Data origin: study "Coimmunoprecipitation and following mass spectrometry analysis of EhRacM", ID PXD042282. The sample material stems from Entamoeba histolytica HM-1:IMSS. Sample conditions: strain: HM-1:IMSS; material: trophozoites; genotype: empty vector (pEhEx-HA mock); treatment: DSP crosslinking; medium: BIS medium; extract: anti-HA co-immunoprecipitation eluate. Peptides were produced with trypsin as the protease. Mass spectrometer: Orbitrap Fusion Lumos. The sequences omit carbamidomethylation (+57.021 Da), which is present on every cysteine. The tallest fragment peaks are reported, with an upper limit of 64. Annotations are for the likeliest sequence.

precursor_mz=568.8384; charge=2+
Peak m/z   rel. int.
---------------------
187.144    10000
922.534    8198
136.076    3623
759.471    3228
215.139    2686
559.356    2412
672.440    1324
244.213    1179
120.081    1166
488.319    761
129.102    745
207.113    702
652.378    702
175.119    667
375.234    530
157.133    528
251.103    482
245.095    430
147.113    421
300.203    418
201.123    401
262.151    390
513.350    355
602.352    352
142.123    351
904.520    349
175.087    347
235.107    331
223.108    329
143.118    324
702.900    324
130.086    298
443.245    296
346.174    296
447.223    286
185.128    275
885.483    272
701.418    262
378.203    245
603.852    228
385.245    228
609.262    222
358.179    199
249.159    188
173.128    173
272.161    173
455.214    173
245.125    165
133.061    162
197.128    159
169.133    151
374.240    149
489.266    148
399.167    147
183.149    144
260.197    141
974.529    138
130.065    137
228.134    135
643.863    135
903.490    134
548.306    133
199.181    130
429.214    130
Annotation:
mz,ion
175.119,y1 +R
262.151,y2 +S
375.234,y3 +I
488.319,y4 +L
559.356,y5 +A
672.440,y6 +I
759.471,y7 +S
922.534,y8 +Y
215.139,b2 +TI
378.203,b3 +Y
245.125,y2-NH3
904.520,y8-H2O
197.128,b2-H2O
447.223,b4-H2O
187.144,a2
157.133,IA-CO internal
173.128,SI-CO internal
185.128,IA internal
201.123,SI internal
223.108,YS-CO internal
251.103,YS internal
272.161,SIA internal
385.245,SIAL internal
136.076,Y immonium
Assignment: TIYSIALISR, probability 0.99
Modifications: none | Chemical formula: C52H89N13O15 | Precursor mass error: +1.9 ppm | Intensity explained: 75% | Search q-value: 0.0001 | Protein match: Coatomer subunit delta (EHI_126990, A0A8U0WP69) | Residues: 2-11 | Taxon: Entamoeba histolytica | Measured neutral mass: 1135.662 Da | Order not shown by the fragments: T1-I2